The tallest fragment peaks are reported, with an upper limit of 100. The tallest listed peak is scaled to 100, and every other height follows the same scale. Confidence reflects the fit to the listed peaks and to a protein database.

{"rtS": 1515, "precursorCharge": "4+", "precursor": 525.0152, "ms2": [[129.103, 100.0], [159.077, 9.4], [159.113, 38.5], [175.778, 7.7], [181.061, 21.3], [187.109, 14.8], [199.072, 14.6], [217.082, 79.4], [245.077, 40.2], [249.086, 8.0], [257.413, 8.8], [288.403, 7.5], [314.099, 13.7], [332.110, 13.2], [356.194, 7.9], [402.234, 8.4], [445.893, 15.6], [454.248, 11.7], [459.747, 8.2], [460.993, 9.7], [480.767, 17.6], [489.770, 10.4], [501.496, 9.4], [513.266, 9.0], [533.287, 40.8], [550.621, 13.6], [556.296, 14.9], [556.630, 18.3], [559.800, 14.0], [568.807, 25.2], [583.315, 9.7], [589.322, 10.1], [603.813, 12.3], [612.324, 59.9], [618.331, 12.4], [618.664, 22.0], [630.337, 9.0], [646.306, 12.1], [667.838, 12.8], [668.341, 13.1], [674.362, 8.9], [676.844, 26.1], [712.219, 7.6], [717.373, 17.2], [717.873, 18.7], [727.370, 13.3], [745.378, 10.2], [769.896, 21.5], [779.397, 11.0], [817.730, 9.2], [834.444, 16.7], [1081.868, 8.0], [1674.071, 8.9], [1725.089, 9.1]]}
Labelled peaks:
779.397	y7
454.248	y8^2+
489.770	y9^2+
533.287	y10^2+
568.807	y11^2+
612.324	y12^2+
676.844	y13^2+
769.896	y15^2+
556.296	y16^3+
589.322	y17^3+
618.331	y18^3+
245.077	b2
332.110	b3
646.306	b6
745.378	b7
674.362	y6-18
480.767	y9-18^2+
559.800	y11-18^2+
603.813	y12-17^2+
667.838	y13-18^2+
717.373	y14-18^2+
717.873	y14-17^2+
314.099	b3-18
727.370	b7-18
217.082	a2
159.077	internal-SA
159.113	internal-SV-28
187.109	internal-SV
402.234	internal-SVKS
556.630	y16^3+ isotope
618.664	y18^3+ isotope
668.341	y13-18^2+ isotope
Candidate peptides:
* DESVKSVESASAKSRTSNKS (confidence 0.99)
PTMs: none
Elemental formula: C83H145N27O36
Calculated monoisotopic mass: 2096.0346 Da
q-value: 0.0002
Protein: Inner centromere protein A isoform X1 (LOC113502905, A0A7E5WIE1)
Taxon: Trichoplusia ni
Order not fixed by the main ion series: D1-E2, S14-S20

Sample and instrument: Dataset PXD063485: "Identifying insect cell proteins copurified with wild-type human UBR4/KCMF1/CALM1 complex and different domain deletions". Derived from Trichoplusia ni. The sample: strain: High Five cells; material: purified recombinant human UBR4/KCMF1/CALM1 complex with copurified insect proteins; extract: HisTrap affinity and size-exclusion purification. The digesting enzyme was Asp-N. Tandem mass spectra were obtained on Orbitrap Exploris 480 by means of HCD fragmentation.